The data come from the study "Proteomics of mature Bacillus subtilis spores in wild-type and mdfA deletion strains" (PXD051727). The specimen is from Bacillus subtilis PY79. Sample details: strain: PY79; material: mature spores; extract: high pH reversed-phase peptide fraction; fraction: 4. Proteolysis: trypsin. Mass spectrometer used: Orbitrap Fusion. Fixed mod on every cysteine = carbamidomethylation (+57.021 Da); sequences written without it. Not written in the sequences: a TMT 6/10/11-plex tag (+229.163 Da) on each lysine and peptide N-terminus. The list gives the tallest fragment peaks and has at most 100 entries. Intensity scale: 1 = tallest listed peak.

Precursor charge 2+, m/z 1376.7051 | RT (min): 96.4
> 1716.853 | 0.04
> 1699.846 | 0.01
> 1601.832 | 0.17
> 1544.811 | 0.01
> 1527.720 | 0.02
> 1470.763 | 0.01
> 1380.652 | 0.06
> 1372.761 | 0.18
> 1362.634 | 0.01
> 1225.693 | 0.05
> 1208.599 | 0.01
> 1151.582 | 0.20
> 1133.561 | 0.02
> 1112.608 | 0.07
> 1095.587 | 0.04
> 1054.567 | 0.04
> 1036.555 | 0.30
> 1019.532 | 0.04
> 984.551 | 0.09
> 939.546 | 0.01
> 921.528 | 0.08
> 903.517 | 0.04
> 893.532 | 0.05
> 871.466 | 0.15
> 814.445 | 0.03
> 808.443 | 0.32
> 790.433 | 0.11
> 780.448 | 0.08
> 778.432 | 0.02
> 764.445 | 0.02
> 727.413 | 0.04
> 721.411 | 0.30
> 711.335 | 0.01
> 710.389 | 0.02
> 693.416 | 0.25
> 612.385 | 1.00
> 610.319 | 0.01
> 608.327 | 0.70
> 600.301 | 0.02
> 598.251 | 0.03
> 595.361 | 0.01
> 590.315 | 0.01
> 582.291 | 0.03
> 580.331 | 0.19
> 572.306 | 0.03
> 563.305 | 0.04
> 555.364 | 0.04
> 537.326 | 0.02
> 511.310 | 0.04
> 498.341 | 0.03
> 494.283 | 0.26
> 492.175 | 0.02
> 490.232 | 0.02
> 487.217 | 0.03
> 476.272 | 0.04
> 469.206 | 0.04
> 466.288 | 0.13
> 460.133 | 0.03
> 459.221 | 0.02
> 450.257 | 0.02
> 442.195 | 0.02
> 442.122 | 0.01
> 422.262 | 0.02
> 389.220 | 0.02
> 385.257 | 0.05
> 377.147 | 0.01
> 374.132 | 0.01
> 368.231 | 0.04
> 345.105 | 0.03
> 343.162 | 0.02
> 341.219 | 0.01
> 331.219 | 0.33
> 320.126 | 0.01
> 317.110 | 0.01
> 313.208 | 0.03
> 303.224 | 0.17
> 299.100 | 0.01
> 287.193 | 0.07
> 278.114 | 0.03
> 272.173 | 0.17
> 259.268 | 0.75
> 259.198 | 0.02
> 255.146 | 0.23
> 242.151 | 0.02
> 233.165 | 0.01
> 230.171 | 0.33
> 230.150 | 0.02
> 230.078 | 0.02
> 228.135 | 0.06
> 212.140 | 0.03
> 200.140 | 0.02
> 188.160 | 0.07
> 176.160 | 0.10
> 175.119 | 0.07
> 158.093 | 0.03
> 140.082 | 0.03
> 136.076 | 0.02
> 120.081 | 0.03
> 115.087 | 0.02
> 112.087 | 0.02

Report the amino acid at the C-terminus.
R, arginine.

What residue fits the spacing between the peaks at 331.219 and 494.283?
The difference is 163.064, which corresponds to tyrosine (Y), residue mass 163.063.

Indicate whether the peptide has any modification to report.
Yes, the following: deamidation on N8.

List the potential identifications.
TYNLSLDN[Deamidated]GGDFIQIGSDGGLLPR, probability 0.99

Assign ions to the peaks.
{"175.119": "y1 +R", "272.173": "y2 +P", "385.257": "y3 +L", "498.341": "y4 +L", "555.364": "y5 +G", "612.385": "y6 +G", "727.413": "y7 +D", "814.445": "y8 +S", "871.466": "y9 +G", "984.551": "y10 +I", "1112.608": "y11 +Q", "1225.693": "y12 +I", "1372.761": "y13 +F", "1544.811": "y15 +GD", "1601.832": "y16 +G", "1716.853": "y17 +N[Deamidated]", "331.219": "b1 +T", "494.283": "b2 +Y", "608.327": "b3 +N", "721.411": "b4 +L", "808.443": "b5 +S", "921.528": "b6 +L", "1036.555": "b7 +D", "1151.582": "b8 +N[Deamidated]", "1208.599": "b9 +G", "1380.652": "b11 +GD", "1527.720": "b12 +F", "158.093": "y1-NH3", "255.146": "y2-NH3", "368.231": "y3-NH3", "595.361": "y6-NH3", "710.389": "y7-NH3", "1095.587": "y11-NH3", "1470.763": "y14-NH3", "1699.846": "y17-NH3", "476.272": "b2-H2O", "590.315": "b3-H2O", "790.433": "b5-H2O", "903.517": "b6-H2O", "1019.532": "b7-NH3", "1362.634": "b11-H2O", "303.224": "a1", "466.288": "a2", "580.331": "a3", "693.416": "a4", "780.448": "a5", "893.532": "a6", "200.140": "int. NL-CO", "228.135": "int. NL", "230.078": "int. N[Deamidated]GG", "242.151": "int. IQ", "278.114": "int. YN", "317.110": "int. GSDG", "320.126": "int. GDF", "341.219": "int. GGLL", "343.162": "int. DGGL", "345.105": "int. DN[Deamidated]GG", "377.147": "int. GGDF", "389.220": "int. FIQ", "112.087": "immonium R-NH3", "120.081": "immonium F", "136.076": "immonium Y", "230.171": "whole tag"}

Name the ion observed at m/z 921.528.
At m/z 921.528 the ion is b6, which denotes the first 6 residues (TYNLSL), charge 1+.